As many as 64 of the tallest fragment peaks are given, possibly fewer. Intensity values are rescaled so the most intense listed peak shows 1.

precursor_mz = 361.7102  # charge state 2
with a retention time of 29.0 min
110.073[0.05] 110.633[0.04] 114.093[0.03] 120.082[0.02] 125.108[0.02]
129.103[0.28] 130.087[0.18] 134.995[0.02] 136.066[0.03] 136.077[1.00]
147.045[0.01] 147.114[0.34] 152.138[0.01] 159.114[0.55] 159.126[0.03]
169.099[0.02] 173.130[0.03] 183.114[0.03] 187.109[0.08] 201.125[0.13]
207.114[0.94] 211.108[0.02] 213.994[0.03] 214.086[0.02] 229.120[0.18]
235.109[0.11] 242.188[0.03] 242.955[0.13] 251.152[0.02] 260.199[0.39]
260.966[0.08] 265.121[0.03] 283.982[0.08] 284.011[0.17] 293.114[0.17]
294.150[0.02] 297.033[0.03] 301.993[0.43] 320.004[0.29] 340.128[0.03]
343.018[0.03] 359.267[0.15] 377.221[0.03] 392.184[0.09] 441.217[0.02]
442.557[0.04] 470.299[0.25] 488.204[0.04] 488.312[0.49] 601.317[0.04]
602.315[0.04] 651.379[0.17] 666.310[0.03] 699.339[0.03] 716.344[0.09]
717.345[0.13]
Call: AYEVIK
How sure: moderate
Close rivals: AYEVLK, very low
Mass alone cannot separate the I and L versions.
Peak annotations, taking the likeliest candidate:
129.103: y1-H2O
130.087: y1-NH3
136.077: immonium Y
147.114: y1
201.125: EV-CO internal
207.114: a2
211.108: EV-H2O internal
229.120: EV internal
235.109: b2
242.188: y2-H2O
260.199: y2
265.121: YE-CO internal
293.114: YE internal
359.267: y3
392.184: YEV internal
470.299: y4-H2O
488.312: y4
651.379: y5

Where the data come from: Biological source: Homo sapiens. Proteolysis: trypsin. How were the ions fragmented? By HCD.